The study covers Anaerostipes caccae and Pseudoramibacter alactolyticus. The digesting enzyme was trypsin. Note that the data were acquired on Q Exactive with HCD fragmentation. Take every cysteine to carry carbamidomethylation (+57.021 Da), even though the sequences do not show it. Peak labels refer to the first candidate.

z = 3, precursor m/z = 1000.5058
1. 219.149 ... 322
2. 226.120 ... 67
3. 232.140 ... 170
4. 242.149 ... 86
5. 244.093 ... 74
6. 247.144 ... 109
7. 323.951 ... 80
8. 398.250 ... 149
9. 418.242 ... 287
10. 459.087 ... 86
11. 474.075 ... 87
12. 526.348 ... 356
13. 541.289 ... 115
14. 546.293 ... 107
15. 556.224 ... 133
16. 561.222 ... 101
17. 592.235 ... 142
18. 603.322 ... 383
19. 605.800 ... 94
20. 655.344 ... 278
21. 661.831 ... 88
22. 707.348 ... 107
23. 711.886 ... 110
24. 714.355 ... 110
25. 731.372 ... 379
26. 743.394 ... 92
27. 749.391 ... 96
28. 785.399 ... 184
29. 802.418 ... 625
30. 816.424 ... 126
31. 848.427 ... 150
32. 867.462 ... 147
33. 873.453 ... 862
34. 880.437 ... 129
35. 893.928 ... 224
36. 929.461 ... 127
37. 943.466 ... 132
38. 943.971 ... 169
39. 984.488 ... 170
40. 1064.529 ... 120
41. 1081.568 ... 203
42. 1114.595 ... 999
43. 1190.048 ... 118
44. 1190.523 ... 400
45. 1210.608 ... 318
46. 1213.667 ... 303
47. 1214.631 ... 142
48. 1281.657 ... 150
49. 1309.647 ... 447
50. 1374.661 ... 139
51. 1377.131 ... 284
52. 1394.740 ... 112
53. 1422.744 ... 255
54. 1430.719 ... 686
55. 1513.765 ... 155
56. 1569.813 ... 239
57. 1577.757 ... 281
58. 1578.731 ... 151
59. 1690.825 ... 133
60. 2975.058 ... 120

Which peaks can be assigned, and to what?
232.140 -> y2, 418.242 -> y4, 546.293 -> y5, 603.322 -> y6, 731.372 -> y7, 802.418 -> y8, 873.453 -> y9, 1114.595 -> y11, 1213.667 -> y12, 1430.719 -> y14, 1577.757 -> y15, 1690.825 -> y16, 398.250 -> b4, 526.348 -> b5, 867.462 -> b8, 1081.568 -> b10, 541.289 -> b10++, 1210.608 -> b11, 605.800 -> b11++, 655.344 -> b12++, 1422.744 -> b13, 711.886 -> b13++, 1569.813 -> b14, 785.399 -> b14++, 893.928 -> b16++, 943.466 -> b17++, 714.355 -> y7-NH3, 984.488 -> y10-NH3, 707.348 -> y14-NH3++, 1513.765 -> y15-CH4SO, 1064.529 -> b10-NH3, 242.149 -> internal LQ, 556.224 -> internal PEDVD, 943.971 -> b17++ isotope

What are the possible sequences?
RAGIKPEDVDEVLM[+15.9949]GCVLQAAQGQSVGR
Probability correct: 99%

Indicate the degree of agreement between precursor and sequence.
The theoretical m/z is 1000.5061, which gives an error of -0.3 ppm.

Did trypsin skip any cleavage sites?
Yes, 1: after R1.

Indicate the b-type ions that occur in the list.
b4, b5, b8, b10, b11, b12, b13, b14, b16 and b17.

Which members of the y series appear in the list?
y2, y4, y5, y6, y7, y8, y9, y11, y12, y14, y15 and y16.